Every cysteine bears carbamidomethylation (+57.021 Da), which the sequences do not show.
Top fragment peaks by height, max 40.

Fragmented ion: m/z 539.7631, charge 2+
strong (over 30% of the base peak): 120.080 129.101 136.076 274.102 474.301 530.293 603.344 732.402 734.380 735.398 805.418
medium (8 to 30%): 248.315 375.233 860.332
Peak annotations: y3 = 375.233, y4 = 474.301, y5 = 603.344, y6 = 734.380, y7 = 805.418, b3 = 274.102
First choice: SGEAMEVSLR
Estimated confidence: 0.99
Modifications: none; Elemental formula: C43H75N13O17S; Mass error: -0.8 ppm; Matched intensity: 56%; Protein's organism: Caenorhabditis elegans

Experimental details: The biological source of the sample is Caenorhabditis elegans. Sample conditions: material: embryos; treatment: heat stress (26 °C); extract: GFP-Trap immunoprecipitation. The protein sample was treated with trypsin for digestion. MS instrument: Orbitrap Exploris 480 | fragmentation: HCD.